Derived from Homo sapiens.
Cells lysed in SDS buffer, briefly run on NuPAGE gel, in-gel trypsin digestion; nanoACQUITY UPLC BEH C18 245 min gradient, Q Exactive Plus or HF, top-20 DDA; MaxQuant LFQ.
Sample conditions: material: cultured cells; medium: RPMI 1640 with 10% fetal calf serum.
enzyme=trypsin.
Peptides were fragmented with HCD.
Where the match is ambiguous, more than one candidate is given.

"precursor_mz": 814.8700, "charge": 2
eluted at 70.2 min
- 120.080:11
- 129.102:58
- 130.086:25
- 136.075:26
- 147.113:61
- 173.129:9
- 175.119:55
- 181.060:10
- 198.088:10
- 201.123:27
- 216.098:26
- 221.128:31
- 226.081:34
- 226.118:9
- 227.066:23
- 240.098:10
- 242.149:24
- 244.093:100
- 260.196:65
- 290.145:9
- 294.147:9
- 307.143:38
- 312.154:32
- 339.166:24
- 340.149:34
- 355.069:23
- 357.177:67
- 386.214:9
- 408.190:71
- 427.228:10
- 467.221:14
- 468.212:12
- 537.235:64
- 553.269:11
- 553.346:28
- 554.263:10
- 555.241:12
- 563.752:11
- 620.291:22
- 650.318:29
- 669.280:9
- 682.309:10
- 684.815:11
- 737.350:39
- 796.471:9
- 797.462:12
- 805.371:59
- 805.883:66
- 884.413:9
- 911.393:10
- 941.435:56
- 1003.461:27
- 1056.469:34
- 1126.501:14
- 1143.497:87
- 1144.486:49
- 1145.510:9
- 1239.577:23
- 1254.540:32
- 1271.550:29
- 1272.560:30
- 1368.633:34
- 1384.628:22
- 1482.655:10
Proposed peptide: QDIKSDGFSIETC[Carbamidomethyl]K selected as M+1
ID confidence: probable, 90%
Also possible: n/a
Cleavages seen: 12 of 13
Source protein: Calpain-2 catalytic subunit (CAPN2, P17655)
Location: 565-578
Species: Homo sapiens
Neutral mass: 1627.725 Da (M+1 peak)
Order not fixed by the main ion series: Q1-D2
Peak annotations:
ion	m/z
imm F	120.08
y1-H2O	129.10
y1-NH3	130.09
y1	147.11
int SI-CO	173.13
int SI	201.12
a2	216.10
b2-H2O	226.08
b2-NH3	227.07
b2	244.09
y2	307.14
b3-H2O	339.17
b3-NH3	340.15
b3	357.18
y3	408.19
y4	537.24
y5	650.32
y6	737.35
p-H2O 2+	805.37
y7	884.41
y8	941.44
y9	1056.47
y10	1143.50